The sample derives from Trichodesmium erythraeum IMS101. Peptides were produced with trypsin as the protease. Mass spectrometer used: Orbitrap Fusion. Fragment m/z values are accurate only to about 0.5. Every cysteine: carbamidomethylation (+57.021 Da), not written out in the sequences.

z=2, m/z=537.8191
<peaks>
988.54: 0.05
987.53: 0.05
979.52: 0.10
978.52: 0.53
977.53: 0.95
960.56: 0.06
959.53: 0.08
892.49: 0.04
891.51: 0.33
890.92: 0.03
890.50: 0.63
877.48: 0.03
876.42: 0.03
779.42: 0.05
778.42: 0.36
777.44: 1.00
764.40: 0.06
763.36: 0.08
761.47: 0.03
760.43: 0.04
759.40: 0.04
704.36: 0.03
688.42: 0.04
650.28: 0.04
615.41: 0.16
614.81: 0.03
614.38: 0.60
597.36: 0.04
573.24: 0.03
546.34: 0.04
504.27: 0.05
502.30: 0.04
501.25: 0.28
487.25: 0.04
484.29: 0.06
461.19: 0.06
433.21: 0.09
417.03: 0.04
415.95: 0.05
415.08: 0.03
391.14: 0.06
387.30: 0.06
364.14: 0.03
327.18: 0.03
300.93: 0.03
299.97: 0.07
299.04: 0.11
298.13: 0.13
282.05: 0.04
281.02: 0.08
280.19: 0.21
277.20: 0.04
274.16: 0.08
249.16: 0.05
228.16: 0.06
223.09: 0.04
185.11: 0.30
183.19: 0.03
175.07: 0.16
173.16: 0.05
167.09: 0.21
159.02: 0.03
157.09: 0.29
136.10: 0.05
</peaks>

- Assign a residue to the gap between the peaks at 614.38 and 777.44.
  The spacing comes out at 163.06. That corresponds to tyrosine (Y), residue mass 163.06.

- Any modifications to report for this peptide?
  No modification to report.

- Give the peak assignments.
  y6 (777.44), y8 (977.53), y7 (890.50), y5 (614.38), y8 13C (978.52), y6 13C (778.42), b2 (185.11), a2 or y1-H2O (157.09), y4 (501.25), b2-H2O (167.09), b3-H2O (280.19), y1 (175.07), b3 (298.13), a4 (433.21), y8-H2O (959.53), y2 (274.16), y3 (387.30), y4-NH3 (484.29), b4 (461.19), immonium Y (136.10), y4 13C (502.30), y5-NH3 (597.36), y6-H2O (759.40), b6 (688.42), a5 (546.34)

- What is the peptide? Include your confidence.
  {"PSLYLNLVR": "very strong"}

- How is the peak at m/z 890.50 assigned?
  Identity of m/z 890.50: y7 - the last 7 residues (LYLNLVR), charge 1+.

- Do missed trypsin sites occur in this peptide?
  The peptide contains none.